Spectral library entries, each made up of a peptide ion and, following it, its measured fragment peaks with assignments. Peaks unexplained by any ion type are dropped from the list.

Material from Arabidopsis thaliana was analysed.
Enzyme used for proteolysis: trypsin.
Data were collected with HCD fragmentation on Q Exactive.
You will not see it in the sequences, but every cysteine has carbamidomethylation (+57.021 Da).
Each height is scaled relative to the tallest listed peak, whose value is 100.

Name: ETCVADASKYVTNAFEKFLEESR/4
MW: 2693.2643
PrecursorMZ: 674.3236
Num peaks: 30
216.135 15 int SK
232.111 52 int CV-CO
260.106 16 int CV
262.150 47 y2
373.117 55 b3-H2O
391.195 20 y3
454.748 14 y7++
472.189 19 b4-H2O
520.235 38 y4
592.796 13 y9++
628.319 16 y10++
633.319 54 y5
685.341 17 y11++
685.844 17 y11++ M+1
712.019 18 y18+++
735.702 71 y19+++
735.855 48 y12++
768.721 29 y20+++
780.386 100 y6
785.399 36 y13++
822.071 12 y21+++
866.928 54 y14++
908.479 51 y7
974.487 13 y16++
1037.527 45 y8
1103.048 19 y19++
1184.601 31 y9
1369.680 13 y11
1470.736 20 y12
1569.787 12 y13
How sure: very strong, 99%

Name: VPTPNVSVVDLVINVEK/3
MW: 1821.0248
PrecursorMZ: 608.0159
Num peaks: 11
129.102 77 y1-H2O
489.264 59 y4
509.270 66 b5
602.353 100 y5
677.363 51 b7-H2O
695.370 42 b7
701.418 76 y6
794.439 81 b8
814.504 41 y7
929.530 55 y8
1008.545 91 b10
How sure: very strong, 99%

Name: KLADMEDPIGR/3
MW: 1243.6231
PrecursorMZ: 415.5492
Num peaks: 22
86.097 58 Imm-L/I
88.040 24 Imm-D
102.056 36 Imm-E
104.053 26 Imm-M
158.092 6 y1-NH3
175.119 18 y1
215.116 6 y2-NH3
221.642 51 y4++
232.141 38 y2
242.187 4 b2
313.223 9 b3
345.225 43 y3
410.240 5 b4-H2O
424.266 9 y4-H2O
425.254 6 y4-NH3
428.251 29 b4
442.278 100 y4
531.297 5 a5
557.306 15 y5
559.292 18 b5
688.333 8 b6
803.360 8 b7
How sure: very strong, 99%

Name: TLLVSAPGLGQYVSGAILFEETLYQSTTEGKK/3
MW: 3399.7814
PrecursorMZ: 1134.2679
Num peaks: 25
328.223 48 b3
332.229 12 y3
355.197 50 int VSAP
453.246 16 int PGLGQ
567.349 13 b6-H2O
585.360 9 b6
616.308 16 int PGLGQY
663.362 10 y6
750.401 25 y7
878.466 15 y8
1041.517 41 y9
1154.597 12 y10
1255.651 18 y11
1384.692 13 y12
1400.215 10 y26-NH3++
1408.717 100 y26++
1444.239 11 y27++
1487.762 11 y28++
1513.721 17 y13
1660.802 31 y14
1773.888 37 y15
1886.962 14 y16
2015.052 15 y18
2102.072 27 y19
2201.113 11 y20
How sure: very strong, 99%

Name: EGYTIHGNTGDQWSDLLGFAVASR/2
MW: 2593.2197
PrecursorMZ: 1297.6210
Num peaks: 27
262.151 13 y2
333.187 26 y3
433.172 21 b4-H2O
503.291 25 y5
673.330 18 a6
683.315 22 b6-H2O
701.322 49 b6
707.383 54 y7
758.342 19 b7
820.461 19 y8
933.551 59 y9
1007.485 13 y19-NH3++
1015.988 67 y19++
1135.613 37 y11
1145.484 20 b11
1289.109 88 precursor-NH3++
1321.689 23 y12
1431.733 13 y13-H2O
1432.708 16 y13-NH3
1449.744 45 y13
1621.782 27 y15
1643.681 12 b15-H2O
1661.688 21 b15
1722.836 28 y16
1836.881 34 y17
1876.881 14 y18-NH3
1893.911 100 y18
How sure: very strong, 99%